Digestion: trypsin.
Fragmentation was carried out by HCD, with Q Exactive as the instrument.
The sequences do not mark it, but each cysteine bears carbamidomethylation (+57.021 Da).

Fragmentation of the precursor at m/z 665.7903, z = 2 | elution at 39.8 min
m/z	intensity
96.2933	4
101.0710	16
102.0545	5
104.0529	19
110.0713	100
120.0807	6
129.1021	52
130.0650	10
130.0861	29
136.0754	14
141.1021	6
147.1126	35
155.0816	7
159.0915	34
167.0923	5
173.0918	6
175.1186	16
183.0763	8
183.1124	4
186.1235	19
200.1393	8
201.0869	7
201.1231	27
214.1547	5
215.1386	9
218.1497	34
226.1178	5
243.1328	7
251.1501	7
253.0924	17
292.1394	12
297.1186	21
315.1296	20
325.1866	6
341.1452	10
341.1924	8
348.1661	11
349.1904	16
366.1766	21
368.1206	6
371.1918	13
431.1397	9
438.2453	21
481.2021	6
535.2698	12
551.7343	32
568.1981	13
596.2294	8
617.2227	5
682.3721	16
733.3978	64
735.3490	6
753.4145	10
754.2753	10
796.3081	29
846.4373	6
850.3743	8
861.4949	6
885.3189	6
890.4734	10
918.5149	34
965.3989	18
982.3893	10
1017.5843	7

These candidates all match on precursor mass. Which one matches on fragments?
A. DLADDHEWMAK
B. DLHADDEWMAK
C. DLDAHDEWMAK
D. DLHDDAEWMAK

D
Match counts for b and y ions: 7 for A, 9 for B, 7 for C and 13 for D.

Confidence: 99%
Fragment assignments: 147.1126: y1, 218.1497: y2, 349.1904: y3, 535.2698: y4, 735.3490: y6, 850.3743: y7, 965.3989: y8, 551.7343: y9++, 366.1766: b3, 481.2021: b4, 596.2294: b5, 796.3081: b7, 982.3893: b8, 129.1021: y1-H2O, 130.0861: y1-NH3, 200.1393: y2-H2O, 348.1661: b3-H2O, 201.1231: a2, 173.0918: int AE-CO, 183.0763: int AE-H2O, 201.0869: int AE, 251.1501: int LH, 253.0924: int HD, 368.1206: int HDD, 431.1397: int DDAE, 102.0545: Imm-E, 104.0529: Imm-M, 110.0713: Imm-H, 159.0915: Imm-W